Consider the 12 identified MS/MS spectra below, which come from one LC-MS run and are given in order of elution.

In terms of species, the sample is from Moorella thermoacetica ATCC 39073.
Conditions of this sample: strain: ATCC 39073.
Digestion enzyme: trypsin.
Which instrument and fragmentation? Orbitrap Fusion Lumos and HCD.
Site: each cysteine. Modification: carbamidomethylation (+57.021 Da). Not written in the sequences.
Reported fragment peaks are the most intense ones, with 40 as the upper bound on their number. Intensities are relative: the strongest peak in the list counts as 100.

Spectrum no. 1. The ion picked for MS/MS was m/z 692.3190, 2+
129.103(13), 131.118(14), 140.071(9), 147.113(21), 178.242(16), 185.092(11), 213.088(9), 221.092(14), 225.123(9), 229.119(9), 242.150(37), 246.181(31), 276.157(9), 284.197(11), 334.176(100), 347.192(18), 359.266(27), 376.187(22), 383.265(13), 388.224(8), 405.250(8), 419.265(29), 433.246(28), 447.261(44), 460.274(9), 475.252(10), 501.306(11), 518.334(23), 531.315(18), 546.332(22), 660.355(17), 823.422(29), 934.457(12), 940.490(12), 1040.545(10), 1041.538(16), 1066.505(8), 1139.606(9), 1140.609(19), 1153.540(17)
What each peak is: y1 at 147.113, y2 at 276.157, y3 at 347.192, y4 at 460.274, y5 at 531.315, y6 at 660.355, y7 at 823.422, y9 at 1066.505, y10 at 1153.540, y1-H2O at 129.103, y8-NH3 at 934.457, b2-H2O at 213.088
Leading candidate: ETSDQYEALAEK [0.99]
Formula: C58H90N14O25 | Monoisotopic mass: 1382.6202 Da | Matched intensity: 24%

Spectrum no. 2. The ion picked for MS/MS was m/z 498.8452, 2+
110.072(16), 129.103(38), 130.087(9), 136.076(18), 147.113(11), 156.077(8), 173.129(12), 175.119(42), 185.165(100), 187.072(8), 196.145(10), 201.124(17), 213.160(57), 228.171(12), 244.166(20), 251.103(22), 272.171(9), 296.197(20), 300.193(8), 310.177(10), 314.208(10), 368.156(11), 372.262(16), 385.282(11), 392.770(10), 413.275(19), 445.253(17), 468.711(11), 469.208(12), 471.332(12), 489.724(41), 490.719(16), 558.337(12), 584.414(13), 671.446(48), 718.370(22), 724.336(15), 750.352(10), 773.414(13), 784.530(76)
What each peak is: y1 at 147.113, y2 at 244.166, y3 at 372.262, y4 at 471.332, y5 at 584.414, y6 at 671.446, y7 at 784.530, y7²⁺ at 392.770, b2 at 213.160, b4 at 413.275, y1-H2O at 129.103, y1-NH3 at 130.087, a2 at 185.165, a4 at 385.282, internal-LS-CO at 173.129, internal-LS at 201.124, internal-VK at 228.171, internal-LSL-H2O at 296.197, internal-VLS at 300.193, internal-LSL at 314.208
Leading candidate: LVLSLVKPK [0.99]
Formula: C48H89N11O11 | Monoisotopic mass: 995.6743 Da | Matched intensity: 61%

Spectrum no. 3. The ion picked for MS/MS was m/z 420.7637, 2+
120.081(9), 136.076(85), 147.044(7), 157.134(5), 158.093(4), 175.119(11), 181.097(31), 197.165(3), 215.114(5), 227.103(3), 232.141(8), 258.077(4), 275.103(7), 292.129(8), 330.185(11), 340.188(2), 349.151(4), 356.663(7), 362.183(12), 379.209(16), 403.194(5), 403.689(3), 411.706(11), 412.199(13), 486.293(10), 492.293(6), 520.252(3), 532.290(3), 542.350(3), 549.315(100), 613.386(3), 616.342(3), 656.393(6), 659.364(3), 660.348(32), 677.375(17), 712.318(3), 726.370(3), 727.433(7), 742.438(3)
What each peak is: y4 at 486.293, y6 at 656.393, y7 at 727.433, a2 at 157.134
Leading candidate: LAGLPLEK [0.90]
Formula: C39H69N9O11 | Monoisotopic mass: 839.5117 Da | Matched intensity: 6%
Probably mixed in: YQGIFGR, charge 2, m/z 420.72; its peaks: y1 at 175.119, y2 at 232.141, b2 at 292.129, b3 at 349.151, y3 at 379.209, y4 at 492.293, y5 at 549.315, y6 at 677.375

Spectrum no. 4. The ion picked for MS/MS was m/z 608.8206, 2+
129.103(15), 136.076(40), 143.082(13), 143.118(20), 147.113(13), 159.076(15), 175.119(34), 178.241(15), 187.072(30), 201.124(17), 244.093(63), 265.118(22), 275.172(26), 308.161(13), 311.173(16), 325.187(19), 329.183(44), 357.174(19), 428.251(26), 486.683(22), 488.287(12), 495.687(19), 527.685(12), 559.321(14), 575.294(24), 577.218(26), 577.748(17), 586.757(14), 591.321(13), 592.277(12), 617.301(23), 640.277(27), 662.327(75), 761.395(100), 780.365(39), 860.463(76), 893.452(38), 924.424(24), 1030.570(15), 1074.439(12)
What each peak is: y1 at 147.113, y2 at 275.172, y5 at 575.294, y6 at 662.327, y7 at 761.395, y8 at 860.463, y10 at 1030.570, b2 at 187.072, b3 at 244.093, b4 at 357.174, y1-H2O at 129.103, a2 at 159.076, a4 at 329.183
Leading candidate: GEGLVVSGGWQK [0.99]
Formula: C54H85N15O17 | Monoisotopic mass: 1215.6248 Da | Matched intensity: 48%

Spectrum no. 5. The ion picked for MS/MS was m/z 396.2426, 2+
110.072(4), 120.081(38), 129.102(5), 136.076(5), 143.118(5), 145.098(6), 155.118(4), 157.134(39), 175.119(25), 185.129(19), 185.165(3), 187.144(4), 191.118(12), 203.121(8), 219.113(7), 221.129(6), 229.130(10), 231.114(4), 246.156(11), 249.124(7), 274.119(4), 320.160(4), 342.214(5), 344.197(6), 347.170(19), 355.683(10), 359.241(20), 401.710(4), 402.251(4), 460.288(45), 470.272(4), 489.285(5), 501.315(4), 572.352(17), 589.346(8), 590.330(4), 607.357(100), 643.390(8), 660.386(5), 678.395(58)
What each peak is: y1 at 175.119, y2 at 246.156, y3 at 359.241, y4 at 460.288, y5 at 607.357, y6 at 678.395, b2 at 185.129, y2-NH3 at 229.130, y3-NH3 at 342.214, y5-H2O at 589.346, y5-NH3 at 590.330, y6-H2O at 660.386, a2 at 157.134, internal-AF-CO at 191.118, internal-AF at 219.113, internal-FT-CO at 221.129, internal-FT-H2O at 231.114, internal-FT at 249.124, internal-AFT at 320.160, Imm-F at 120.081
Leading candidate: LAFTIAR [0.99]
Formula: C37H62N10O9 | Monoisotopic mass: 790.4701 Da | Matched intensity: 77%

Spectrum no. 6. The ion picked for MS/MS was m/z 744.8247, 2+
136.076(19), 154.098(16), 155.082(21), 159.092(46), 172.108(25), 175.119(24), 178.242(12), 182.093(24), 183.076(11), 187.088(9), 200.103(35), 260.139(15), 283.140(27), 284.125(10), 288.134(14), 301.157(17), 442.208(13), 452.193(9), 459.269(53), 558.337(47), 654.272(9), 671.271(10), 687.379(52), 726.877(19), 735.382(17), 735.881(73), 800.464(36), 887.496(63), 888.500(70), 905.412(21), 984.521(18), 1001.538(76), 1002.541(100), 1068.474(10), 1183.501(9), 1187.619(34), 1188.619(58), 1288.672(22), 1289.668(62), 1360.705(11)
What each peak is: y1 at 175.119, y8 at 905.412, y9 at 1068.474, y10 at 1183.501, b3-H2O at 288.134, Imm-Y at 136.076, Imm-W at 159.092
Leading candidate: AAYDYGWEAEASR [0.90]
Formula: C66H89N17O23 | Monoisotopic mass: 1487.6317 Da | Matched intensity: 12%
Probably mixed in: QATWNSLEVGQVR, charge 2, m/z 744.39; its peaks: b2 at 200.103, y4 at 459.269, y5 at 558.337, y6 at 687.379, y7 at 800.464, y8 at 887.496, y9 at 1001.538, y10 at 1187.619, y11 at 1288.672

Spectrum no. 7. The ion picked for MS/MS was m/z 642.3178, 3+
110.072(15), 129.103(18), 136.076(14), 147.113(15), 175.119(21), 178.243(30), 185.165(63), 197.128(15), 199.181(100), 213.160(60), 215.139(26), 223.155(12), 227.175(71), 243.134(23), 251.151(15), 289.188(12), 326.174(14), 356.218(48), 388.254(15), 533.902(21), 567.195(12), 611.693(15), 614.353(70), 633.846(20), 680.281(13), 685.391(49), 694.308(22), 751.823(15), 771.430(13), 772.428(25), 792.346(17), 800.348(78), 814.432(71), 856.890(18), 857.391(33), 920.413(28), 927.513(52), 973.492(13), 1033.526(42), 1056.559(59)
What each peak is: y1 at 175.119, y7 at 920.413, y11²⁺ at 694.308, y12²⁺ at 751.823, y13²⁺ at 800.348, y13³⁺ at 533.902, y14²⁺ at 856.890, b2 at 213.160, a2 at 185.165, internal-LPD at 326.174, internal-PDCGH at 567.195, internal-PDCGHI at 680.281, Imm-H at 110.072, y14²⁺ isotope at 857.391
Leading candidate: VLLPDCGHIQEMEVER [0.90]
Formula: C81H133N23O27S2 | Monoisotopic mass: 1923.9183 Da | Matched intensity: 33%
Probably mixed in: LLEIEAPEVAAK, charge 2, m/z 641.87; its peaks: y1 at 147.113, b2 at 227.175, y3 at 289.188, b3 at 356.218, y4 at 388.254, y6 at 614.353, y7 at 685.391, y8 at 814.432, y9 at 927.513, y10 at 1056.559

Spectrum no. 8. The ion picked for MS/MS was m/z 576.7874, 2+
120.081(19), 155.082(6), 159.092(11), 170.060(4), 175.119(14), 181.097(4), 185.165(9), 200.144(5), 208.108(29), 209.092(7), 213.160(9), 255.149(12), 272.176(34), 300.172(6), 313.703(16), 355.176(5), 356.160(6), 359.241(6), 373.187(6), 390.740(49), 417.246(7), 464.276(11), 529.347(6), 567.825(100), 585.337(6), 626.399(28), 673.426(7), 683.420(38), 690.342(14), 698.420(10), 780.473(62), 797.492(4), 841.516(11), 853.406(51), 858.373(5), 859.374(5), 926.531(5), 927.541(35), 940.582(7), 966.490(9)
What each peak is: y1 at 175.119, y3 at 417.246, y6 at 690.342, y7 at 853.406, y8 at 966.490, b2 at 300.172, a2 at 272.176, Imm-W at 159.092
Leading candidate: WIYSADLER [0.99]
Formula: C53H77N13O16 | Monoisotopic mass: 1151.5611 Da | Matched intensity: 21%
Probably mixed in: QPFPGPGLAIR, charge 2, m/z 576.83; its peaks: y3 at 359.241, b3 at 373.187, y5 at 529.347, y6 at 626.399, y7 at 683.420, y8 at 780.473, y9 at 927.541

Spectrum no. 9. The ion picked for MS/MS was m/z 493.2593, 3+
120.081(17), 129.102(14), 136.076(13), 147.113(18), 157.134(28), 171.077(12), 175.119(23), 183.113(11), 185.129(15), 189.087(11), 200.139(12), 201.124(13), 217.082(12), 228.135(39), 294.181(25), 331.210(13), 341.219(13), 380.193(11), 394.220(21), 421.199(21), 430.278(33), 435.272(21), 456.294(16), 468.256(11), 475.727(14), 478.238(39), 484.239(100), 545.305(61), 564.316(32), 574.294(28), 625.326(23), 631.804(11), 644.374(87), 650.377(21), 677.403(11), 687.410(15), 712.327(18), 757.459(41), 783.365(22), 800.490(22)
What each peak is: y1 at 175.119, y3 at 435.272, y4 at 564.316, y5 at 677.403, y10²⁺ at 625.326, b6-H2O at 712.327, b7-H2O at 783.365, a2 at 201.124, Imm-F at 120.081
Leading candidate: EVSREEALELFR [0.90]
Formula: C64H104N18O22 | Monoisotopic mass: 1476.7573 Da | Matched intensity: 19%

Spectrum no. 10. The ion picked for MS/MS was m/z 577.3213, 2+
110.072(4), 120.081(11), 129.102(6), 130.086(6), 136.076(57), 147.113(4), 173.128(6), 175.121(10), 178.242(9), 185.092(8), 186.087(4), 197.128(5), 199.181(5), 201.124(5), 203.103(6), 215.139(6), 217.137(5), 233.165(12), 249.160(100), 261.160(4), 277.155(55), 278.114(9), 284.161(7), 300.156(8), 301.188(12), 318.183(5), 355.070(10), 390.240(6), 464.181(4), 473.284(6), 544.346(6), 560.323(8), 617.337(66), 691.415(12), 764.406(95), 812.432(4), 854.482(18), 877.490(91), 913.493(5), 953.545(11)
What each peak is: y1 at 175.121, y4 at 473.284, y6 at 617.337, y7 at 764.406, y8 at 877.490, b2 at 277.155, b3 at 390.240, a2 at 249.160, internal-GQ at 186.087, internal-IF-CO at 233.165, internal-IF at 261.160, internal-IFG at 318.183, Imm-F at 120.081, Imm-Y at 136.076
Leading candidate: YIIFGSGQIR [0.99]
Formula: C54H84N14O14 | Monoisotopic mass: 1152.6291 Da | Matched intensity: 74%

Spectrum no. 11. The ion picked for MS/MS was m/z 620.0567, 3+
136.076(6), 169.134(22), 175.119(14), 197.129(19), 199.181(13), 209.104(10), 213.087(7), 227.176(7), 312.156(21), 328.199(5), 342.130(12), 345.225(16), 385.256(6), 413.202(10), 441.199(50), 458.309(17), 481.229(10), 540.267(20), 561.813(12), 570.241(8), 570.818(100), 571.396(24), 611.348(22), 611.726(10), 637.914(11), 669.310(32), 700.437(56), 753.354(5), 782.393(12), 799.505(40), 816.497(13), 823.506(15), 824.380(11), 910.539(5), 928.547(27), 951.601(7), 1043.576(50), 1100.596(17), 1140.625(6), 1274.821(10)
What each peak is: y1 at 175.119, y3 at 385.256, y7 at 823.506, y8 at 951.601, y11 at 1274.821, y11²⁺ at 637.914, y15²⁺ at 816.497, b2 at 227.176, a2 at 199.181
Leading candidate: ILATGQPLIKPLIDIPR [0.90]
Formula: C87H152N22O22 | Monoisotopic mass: 1857.1452 Da | Matched intensity: 13%

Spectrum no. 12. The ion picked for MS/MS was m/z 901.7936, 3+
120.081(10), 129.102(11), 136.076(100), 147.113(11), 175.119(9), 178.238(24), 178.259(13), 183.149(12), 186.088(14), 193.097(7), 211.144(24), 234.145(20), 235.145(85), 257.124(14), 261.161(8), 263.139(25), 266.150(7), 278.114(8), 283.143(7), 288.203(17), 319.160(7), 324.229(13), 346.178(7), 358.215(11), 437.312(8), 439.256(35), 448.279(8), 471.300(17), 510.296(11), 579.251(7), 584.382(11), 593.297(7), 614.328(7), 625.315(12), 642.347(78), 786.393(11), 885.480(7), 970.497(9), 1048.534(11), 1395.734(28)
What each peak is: y1 at 175.119, y2 at 288.203, y5 at 614.328, y8 at 885.480, y9 at 1048.534, y10²⁺ at 593.297, y12 at 1395.734, y18²⁺ at 970.497, b3-H2O at 346.178, Imm-Y at 136.076
Leading candidate: YSIAESIADGTTVPLHYSLAPNDLR [0.90]
Formula: C120H187N31O40 | Monoisotopic mass: 2702.3552 Da | Matched intensity: 28% | Protein: Type I restriction enzyme endonuclease subunit (Moth_1670, Q2RHW7)